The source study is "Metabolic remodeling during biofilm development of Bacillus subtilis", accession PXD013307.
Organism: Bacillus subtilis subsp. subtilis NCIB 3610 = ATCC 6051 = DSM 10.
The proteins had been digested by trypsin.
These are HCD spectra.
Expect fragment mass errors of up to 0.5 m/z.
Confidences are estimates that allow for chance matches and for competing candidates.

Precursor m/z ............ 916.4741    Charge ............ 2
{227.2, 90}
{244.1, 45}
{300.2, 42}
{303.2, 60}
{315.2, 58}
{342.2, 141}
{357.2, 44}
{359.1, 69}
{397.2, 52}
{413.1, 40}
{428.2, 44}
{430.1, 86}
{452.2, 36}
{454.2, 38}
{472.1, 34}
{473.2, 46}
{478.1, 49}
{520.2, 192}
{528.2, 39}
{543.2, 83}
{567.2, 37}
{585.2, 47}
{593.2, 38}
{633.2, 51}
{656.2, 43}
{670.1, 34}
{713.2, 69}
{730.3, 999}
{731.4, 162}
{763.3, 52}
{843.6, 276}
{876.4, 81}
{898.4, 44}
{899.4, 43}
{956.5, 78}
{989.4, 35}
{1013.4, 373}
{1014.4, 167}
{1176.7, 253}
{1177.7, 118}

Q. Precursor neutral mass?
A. The value is 1830.934 Da, the product of (m/z − 1.00728) and 2.

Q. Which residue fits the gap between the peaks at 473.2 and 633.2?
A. Taking the difference yields 160.0, in agreement with cysteine (C) with carbamidomethylation, residue mass 160.0.

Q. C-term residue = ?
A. Arginine [R].

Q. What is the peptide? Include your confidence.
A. IIDAGDAYGLIPC[Carbamidomethyl]GLGAR
Conf.: very high, 99%
Close rivals: none

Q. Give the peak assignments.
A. [(303.2, "y3"), (473.2, "y5"), (633.2, "y6"), (730.3, "y7"), (843.6, "y8"), (956.5, "y9"), (1013.4, "y10"), (1176.7, "y11"), (227.2, "b2"), (342.2, "b3"), (413.1, "b4"), (585.2, "b6"), (656.2, "b7"), (876.4, "b9"), (989.4, "b10"), (713.2, "y7-NH3"), (452.2, "b5-H2O"), (567.2, "b6-H2O"), (731.4, "y7 M+1"), (1014.4, "y10 M+1"), (1177.7, "y11 M+1")]